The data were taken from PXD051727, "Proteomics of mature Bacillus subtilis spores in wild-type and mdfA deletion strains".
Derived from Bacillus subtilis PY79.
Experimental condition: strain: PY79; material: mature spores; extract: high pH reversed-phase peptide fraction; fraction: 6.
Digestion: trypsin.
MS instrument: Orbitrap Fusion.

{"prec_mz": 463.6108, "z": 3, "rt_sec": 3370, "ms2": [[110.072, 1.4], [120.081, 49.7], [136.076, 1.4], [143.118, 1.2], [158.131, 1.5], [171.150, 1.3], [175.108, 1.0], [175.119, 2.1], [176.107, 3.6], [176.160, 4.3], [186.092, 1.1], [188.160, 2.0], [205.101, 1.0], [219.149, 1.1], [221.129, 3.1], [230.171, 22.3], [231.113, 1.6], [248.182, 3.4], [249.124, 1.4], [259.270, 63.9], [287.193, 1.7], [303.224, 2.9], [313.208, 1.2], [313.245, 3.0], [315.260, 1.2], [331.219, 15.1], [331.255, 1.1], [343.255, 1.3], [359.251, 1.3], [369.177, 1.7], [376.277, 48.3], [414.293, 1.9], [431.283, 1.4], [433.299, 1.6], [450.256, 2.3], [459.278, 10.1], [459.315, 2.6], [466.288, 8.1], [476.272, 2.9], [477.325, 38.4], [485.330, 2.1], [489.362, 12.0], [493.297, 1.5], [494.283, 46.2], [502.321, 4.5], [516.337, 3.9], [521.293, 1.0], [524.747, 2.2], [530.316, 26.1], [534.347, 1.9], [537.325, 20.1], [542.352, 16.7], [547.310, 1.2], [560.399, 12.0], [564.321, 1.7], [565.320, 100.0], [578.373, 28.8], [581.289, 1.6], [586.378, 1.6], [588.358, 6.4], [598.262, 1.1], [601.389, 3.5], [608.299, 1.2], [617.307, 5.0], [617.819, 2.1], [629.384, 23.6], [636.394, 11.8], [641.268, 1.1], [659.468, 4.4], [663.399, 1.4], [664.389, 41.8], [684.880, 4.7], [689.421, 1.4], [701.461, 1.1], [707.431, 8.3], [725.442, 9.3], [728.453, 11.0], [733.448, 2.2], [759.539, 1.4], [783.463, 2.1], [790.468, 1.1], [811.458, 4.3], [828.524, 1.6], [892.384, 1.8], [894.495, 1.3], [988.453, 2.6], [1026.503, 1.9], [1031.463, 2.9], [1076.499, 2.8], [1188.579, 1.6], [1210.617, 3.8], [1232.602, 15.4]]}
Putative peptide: (+229.16)-TYAVFTTK(+229.16) (very strong, 99%)
Chemical formula: C60[13C]8H107N11[15N]2O17
Theoretical neutral mass: 1387.8117 Da
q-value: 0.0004
From protein: Uncharacterized zinc protease YmfH (ymfH, O31766)
Residues: 36-43
Stretches of unproven order: none
Interpreted peaks: 120.081 (immonium F); 136.076 (immonium Y); 221.129 (internal FT-CO); 230.171 (whole tag); 231.113 (internal FT-H2O); 249.124 (internal FT); 303.224 (a1+); 331.219 (b1+); 359.251 (y1-NH3+); 376.277 (y1+); 459.315 (y2-H2O+); 466.288 (a2+); 476.272 (b2-H2O+); 477.325 (y2+); 494.283 (b2+); 521.293 (y7-NH3++); 537.325 (a3+); 547.310 (b3-H2O+); 565.320 (b3+); 578.373 (y3+); 636.394 (a4+); 664.389 (b4+); 707.431 (y4-H2O+); 725.442 (y4+); 783.463 (a5+); 811.458 (b5+); 894.495 (b6-H2O+)
Another precursor seems to contribute: (+229.16)-TQAVVVAIK(+229.16)/3 at m/z 462.97, with 459.278 (b2+); 489.362 (y2+); 530.316 (b3+); 560.399 (y3+); 629.384 (b4+); 659.468 (y4+); 728.453 (b5+)